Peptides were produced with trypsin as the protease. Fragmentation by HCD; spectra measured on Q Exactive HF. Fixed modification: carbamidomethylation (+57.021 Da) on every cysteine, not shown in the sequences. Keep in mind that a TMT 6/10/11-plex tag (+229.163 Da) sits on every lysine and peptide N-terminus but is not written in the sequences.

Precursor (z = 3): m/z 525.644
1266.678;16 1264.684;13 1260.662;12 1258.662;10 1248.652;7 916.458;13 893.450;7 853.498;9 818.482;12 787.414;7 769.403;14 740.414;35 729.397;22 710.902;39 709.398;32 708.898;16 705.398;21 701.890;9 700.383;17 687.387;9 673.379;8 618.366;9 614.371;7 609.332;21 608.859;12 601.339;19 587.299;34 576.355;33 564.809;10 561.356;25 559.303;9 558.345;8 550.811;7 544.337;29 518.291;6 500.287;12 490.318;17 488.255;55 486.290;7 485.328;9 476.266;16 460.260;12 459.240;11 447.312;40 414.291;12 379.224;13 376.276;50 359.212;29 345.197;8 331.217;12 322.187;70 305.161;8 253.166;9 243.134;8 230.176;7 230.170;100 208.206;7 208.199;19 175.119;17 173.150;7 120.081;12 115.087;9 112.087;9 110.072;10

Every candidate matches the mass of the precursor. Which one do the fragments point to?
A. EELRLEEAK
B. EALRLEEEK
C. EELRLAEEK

A, namely EELRLEEAK. Matched b and y ions stand at 13 for A, 4 for B and 10 for C.

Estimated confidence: near certain
Peaks accounted for:
y_1 376.28
y_2 447.31
y_3 576.36
y_4 705.40
y_5 818.48
y_7^2+ 544.34
y_8^2+ 608.86
b_1 359.21
b_2 488.26
b_3 601.34
b_4^2+ 379.22
b_6^2+ 500.29
b_7^2+ 564.81
y_3-H2O 558.35
y_4-H2O 687.39
b_4-NH3 740.41
b_5-NH3 853.50
a_1 331.22
a_2 460.26
imm(R-NH3) 112.09
tag ion 230.17
Probable co-eluting peptide: DNQLSEVANK (3+), giving b_2 459.24, y_2 490.32, y_3 561.36, b_3 587.30, b_4 700.38, b_5 787.41, b_6 916.46